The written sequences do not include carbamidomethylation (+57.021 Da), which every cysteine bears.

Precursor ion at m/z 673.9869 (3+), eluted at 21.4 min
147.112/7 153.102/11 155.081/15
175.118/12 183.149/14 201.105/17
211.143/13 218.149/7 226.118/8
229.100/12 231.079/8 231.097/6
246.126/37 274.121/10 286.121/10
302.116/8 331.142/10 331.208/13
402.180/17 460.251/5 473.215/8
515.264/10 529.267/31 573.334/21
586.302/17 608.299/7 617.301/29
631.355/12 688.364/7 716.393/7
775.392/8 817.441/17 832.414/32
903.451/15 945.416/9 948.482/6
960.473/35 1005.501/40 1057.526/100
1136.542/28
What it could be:
1. CIGAIAM[Oxidation]TEPGAGSDLQ[Deamidated]GVR, almost certain, 99%
Theoretical neutral mass: 2018.9401 Da | Mass error: -0.6 ppm | Explained intensity: 61% | Bonds covered: 15 of 19 | Protein: Long-chain specific acyl-CoA dehydrogenase, mitochondrial (Acadl, P51174) | Taxon: Mus musculus | Measured neutral mass: 2018.939 Da | Order not fixed by the main ion series: C1-I2, M7-E9, G18-V19
Fragment ions:
ion	m/z
y1+	175.118
y3+	331.208
y4+	460.251
y5+	573.334
y6+	688.364
y7+	775.392
y8+	832.414
y9+	903.451
y10+	960.473
y11+	1057.526
y11++	529.267
b2+	274.121
b3+	331.142
b4+	402.180
b5+	515.264
b6+	586.302
b9-H2O+	945.416
a2+	246.126
int PG	155.081
int PGA	226.118
int TE	231.097

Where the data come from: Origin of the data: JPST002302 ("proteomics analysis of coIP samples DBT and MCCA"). Species of origin: Mus musculus. Sample details: treatment: anti-MCCA antibody pull-down. Protein digestion was performed with trypsin. Fragment spectra were generated by HCD and measured on Q Exactive.